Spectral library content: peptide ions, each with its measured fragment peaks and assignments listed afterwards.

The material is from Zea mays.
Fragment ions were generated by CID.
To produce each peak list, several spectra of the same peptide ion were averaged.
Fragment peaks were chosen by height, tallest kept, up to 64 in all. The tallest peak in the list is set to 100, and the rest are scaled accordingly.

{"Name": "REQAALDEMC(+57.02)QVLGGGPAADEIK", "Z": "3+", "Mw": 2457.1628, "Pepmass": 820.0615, "mzs": [914.445, 716.310, 1027.528, 666.777, 857.424, 772.853, 702.314, 1044.465, 743.383, 801.377, 913.424, 669.357, 556.278, 1126.597, 800.407, 611.261, 514.268, 621.275, 784.381], "intensities": [100, 54, 51, 41, 37, 19, 19, 19, 18, 17, 16, 16, 16, 15, 14, 14, 13, 12, 9], "ion": ["y10", "b12++", "y11", "b11++", "y9", "b13++", "", "b9", "y7", "", "b8", "b6", "b5", "y12", "y8", "", "y11++", "", "b7"]}
Chance of being right: 99%

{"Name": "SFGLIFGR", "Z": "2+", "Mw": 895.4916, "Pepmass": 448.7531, "mzs": [662.390, 492.287, 379.202, 207.106, 292.123, 605.366, 471.337, 362.173, 681.463, 377.213, 809.462, 470.332, 188.141, 308.189, 232.138, 264.138, 211.139, 261.203, 493.284, 810.455, 486.307, 717.362, 534.339, 554.344, 811.479, 360.190, 235.099, 260.189, 457.241, 372.190, 584.432, 458.250, 662.458, 378.852, 284.189, 465.271, 233.163, 715.437, 421.241, 234.152, 341.209, 421.280, 614.302, 874.423, 803.392, 645.381, 682.480, 672.366, 896.501, 663.217, 328.170, 680.474, 475.261, 618.391, 681.244, 382.784, 207.071, 380.472, 536.362, 664.567, 553.353, 661.715], "intensities": [100, 31, 17, 17, 14, 13, 11, 8, 6, 5, 5, 4, 4, 4, 4, 4, 4, 3, 3, 3, 3, 3, 3, 3, 3, 3, 3, 2, 2, 2, 2, 2, 2, 2, 2, 2, 2, 2, 2, 2, 2, 2, 2, 2, 2, 2, 2, 2, 2, 1, 1, 1, 1, 1, 1, 1, 1, 1, 1, 1, 1, 1], "ion": ["y6", "y4", "y3", "a2", "b3", "y5", "", "y3-NH3", "", "", "y7", "", "", "", "y2", "a3", "", "", "y4 isotope", "y7 isotope", "", "", "", "", "", "", "b2", "", "", "", "", "", "", "", "int. GLI", "", "", "", "", "", "", "", "", "", "", "", "", "", "", "", "", "", "y4-NH3", "", "", "", "", "", "", "", "", ""]}
Chance of being right: 99%

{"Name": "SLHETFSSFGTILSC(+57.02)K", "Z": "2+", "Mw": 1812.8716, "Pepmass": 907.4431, "mzs": [807.881, 807.376, 467.218, 507.253, 568.267, 715.330, 898.427, 338.177, 778.400, 697.319, 1100.550, 1012.492, 394.171, 620.326, 909.955, 925.465, 1347.652, 439.229, 802.367, 320.165, 1099.530, 569.261, 899.414, 890.403, 508.263, 871.384, 1307.614, 1246.601, 1014.524, 1478.706, 1477.708, 368.150, 910.797], "intensities": [100, 91, 74, 55, 46, 37, 37, 34, 34, 34, 32, 31, 28, 28, 27, 27, 25, 23, 22, 19, 17, 17, 15, 14, 14, 13, 12, 11, 11, 8, 5, 5, 2], "ion": ["y14++ isotope", "y14++", "b4", "y4", "b5", "b6", "parent-H2O++", "b3", "y7", "b6-H2O", "", "y9", "y3", "y5", "", "y8", "y12", "a4", "b7", "b3-H2O", "y10", "b5 isotope", "", "", "y4 isotope", "b8-H2O", "b12", "y11", "", "", "", "int. HET", ""]}
Chance of being right: 99%